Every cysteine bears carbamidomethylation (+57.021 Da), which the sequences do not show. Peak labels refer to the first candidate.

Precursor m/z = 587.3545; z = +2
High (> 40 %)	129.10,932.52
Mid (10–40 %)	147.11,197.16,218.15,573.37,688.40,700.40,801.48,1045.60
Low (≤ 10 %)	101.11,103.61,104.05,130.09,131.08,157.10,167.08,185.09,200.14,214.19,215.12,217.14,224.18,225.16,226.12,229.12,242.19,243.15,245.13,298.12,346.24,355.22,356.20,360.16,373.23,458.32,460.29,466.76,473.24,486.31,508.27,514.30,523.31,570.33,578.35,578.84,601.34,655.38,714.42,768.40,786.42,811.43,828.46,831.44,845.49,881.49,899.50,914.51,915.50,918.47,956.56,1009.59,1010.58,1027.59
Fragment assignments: a1 = 101.11; imm M = 104.05; y1-H2O = 129.10; y1-NH3 = 130.09; y1 = 147.11; y2-H2O = 200.14; a2 = 214.19; LM-CO internal = 217.14; y2 = 218.15; b2-H2O = 224.18; b2-NH3 = 225.16; LD internal = 229.12; b2 = 242.19; NK internal = 243.15; LM internal = 245.13; y3 = 346.24; b3-H2O = 355.22; b3-NH3 = 356.20; MLD internal = 360.16; b3 = 373.23; a4 = 458.32; y4 = 460.29; y8++ = 466.76; LMLD internal = 473.24; b4 = 486.31; b9++ = 514.30; y9++ = 523.31; y5 = 573.37; p-H2O++ = 578.35; p-NH3++ = 578.84; b5 = 601.34; y6 = 688.40; b6 = 714.42; y7 = 801.48; b7-NH3 = 811.43; b7 = 828.46; y8-H2O = 914.51; y8-NH3 = 915.50; y8 = 932.52; b8 = 956.56; b9-H2O = 1009.59; b9-NH3 = 1010.58; b9 = 1027.59; y9 = 1045.60
Peptide candidates:
#1 KLMLDLNKAK, probability 0.99
Mass error: -0.6 ppm | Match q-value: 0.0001 | Protein match: Trifunctional enzyme subunit beta, mitochondrial (HADHB, P55084) | Location: 181-190 | Stretches of unproven order: none

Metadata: The sample was obtained from Homo sapiens. Digestion of the proteins employed trypsin. The spectra come from Q Exactive, and fragmentation was by HCD.